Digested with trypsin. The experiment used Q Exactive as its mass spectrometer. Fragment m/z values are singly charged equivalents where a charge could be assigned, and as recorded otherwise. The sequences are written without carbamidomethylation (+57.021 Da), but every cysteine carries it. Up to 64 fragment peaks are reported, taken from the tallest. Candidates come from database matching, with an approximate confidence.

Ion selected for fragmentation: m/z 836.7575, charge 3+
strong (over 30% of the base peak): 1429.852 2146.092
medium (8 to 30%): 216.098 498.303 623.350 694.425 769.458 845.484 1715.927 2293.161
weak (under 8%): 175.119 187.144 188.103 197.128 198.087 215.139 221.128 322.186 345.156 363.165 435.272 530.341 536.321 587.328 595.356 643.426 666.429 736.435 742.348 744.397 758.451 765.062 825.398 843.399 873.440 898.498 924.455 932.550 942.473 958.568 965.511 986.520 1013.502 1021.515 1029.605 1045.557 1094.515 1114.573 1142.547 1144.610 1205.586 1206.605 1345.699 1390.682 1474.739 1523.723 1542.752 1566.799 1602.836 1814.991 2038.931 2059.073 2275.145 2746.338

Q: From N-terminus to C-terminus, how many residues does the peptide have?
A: Length: 22 residues.

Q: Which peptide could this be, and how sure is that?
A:
1) NTFSEDVLKENSDAISDLNKLR: 0.99

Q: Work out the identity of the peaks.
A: 2146.092 is y19, 2293.161 is y20, 845.484 is y7, 216.098 is b2, 1715.927 is y15, 2059.073 is y18, 1602.836 is y14, 958.568 is y8, 188.103 is a2, 175.119 is y1, 965.511 is y17^2, 1029.605 is y9, 643.426 is y5, 1474.739 is y13, 1814.991 is y16, 345.156 is b3-18, 1345.699 is y12, 2275.145 is y20-18, 198.087 is b2-18, 530.341 is y4, 363.165 is b3, 758.451 is y6, 765.062 is y20^3, 1021.515 is y18-17^2